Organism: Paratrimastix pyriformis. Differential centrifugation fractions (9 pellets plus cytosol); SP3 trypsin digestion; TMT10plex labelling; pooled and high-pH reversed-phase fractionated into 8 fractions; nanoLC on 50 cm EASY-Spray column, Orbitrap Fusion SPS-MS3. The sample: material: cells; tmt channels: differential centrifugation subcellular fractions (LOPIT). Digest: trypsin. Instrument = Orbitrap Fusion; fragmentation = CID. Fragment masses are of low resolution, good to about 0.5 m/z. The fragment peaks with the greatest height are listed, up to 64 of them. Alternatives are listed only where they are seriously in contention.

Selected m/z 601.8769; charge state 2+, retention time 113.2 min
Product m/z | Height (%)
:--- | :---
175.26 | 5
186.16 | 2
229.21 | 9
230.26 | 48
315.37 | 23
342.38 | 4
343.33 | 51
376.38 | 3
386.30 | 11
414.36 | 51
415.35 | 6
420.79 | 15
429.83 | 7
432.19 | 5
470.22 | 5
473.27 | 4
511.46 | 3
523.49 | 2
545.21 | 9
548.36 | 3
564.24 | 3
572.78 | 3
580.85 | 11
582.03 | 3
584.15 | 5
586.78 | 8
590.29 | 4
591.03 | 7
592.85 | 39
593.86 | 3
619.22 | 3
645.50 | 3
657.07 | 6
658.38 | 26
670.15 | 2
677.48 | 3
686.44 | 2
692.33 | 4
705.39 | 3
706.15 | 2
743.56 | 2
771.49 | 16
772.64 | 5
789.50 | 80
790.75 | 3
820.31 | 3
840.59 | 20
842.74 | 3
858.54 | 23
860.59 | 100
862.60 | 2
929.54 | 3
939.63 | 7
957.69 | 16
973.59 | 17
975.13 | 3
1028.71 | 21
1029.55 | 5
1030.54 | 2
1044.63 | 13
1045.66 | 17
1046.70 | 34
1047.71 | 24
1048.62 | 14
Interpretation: [TMT6plex]-IAPFLSVAR - secure, 99%
Modifications: a TMT 6/10/11-plex tag on the N-terminus
Formula: C54[13C]4H96N13[15N]O13
Precursor mass error: +0.6 ppm
Intensity explained: 60%
Bonds covered: 7 of 8
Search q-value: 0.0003
Neutral mass: 1201.739 Da
Peak assignments: y1+ (175.26) | y7+ (789.50) | y8+ (860.59) | b1+ (343.33) | b2+ (414.36) | b3+ (511.46) | b4+ (658.38) | b6+ (858.54) | b7+ (957.69) | b8+ (1028.71) | y2-NH3+ (229.21) | b6-H2O+ (840.59) | b7-H2O+ (939.63) | a1+ (315.37) | a2+ (386.30) | a5+ (743.56) | b5+ or y7-H2O+ (771.49) | precursor-H2O++ (592.85) | b8+ isotope (1029.55)